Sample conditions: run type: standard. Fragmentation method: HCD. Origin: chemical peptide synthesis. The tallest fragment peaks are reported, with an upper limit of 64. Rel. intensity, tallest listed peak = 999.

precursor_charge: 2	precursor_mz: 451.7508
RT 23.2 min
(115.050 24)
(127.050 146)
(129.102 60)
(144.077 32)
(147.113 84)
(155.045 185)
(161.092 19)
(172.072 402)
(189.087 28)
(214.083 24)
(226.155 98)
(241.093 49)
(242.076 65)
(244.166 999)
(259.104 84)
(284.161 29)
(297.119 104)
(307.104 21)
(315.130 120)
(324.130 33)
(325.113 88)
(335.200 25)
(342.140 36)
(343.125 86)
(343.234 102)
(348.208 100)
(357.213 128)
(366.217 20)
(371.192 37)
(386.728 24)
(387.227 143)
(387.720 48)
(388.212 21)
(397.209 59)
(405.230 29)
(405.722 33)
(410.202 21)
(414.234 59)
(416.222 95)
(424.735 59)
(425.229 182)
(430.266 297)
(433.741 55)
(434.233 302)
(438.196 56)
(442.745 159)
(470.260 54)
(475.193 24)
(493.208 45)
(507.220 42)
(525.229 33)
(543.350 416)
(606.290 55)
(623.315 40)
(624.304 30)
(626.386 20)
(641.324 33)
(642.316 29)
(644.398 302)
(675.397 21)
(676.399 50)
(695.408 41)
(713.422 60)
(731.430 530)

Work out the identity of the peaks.
y1-H2O 129.102, a2 144.077, y1 147.113, b2-NH3 155.045, int. ST-CO 161.092, b2 172.072, int. ST 189.087, y2-H2O 226.155, b3-H2O 241.093, b3-NH3 242.076, y2 244.166, b3 259.104, int. SVP 284.161, b4-H2O 342.140, b4-NH3 343.125, y3 343.234, y7-H2O^2 357.213, y7^2 366.217, y8-H2O^2 414.234, y4 430.266, p-H2O^2 442.745, y5 543.350, y6-H2O 626.386, b7-H2O 641.324, b7-NH3 642.316, y6 644.398, y7-H2O 713.422, y7 731.430

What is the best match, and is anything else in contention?
1. GNSTLSVPK (99%)

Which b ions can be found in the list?
b2 and b3.

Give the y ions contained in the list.
y1, y2, y3, y4, y5, y6 and y7.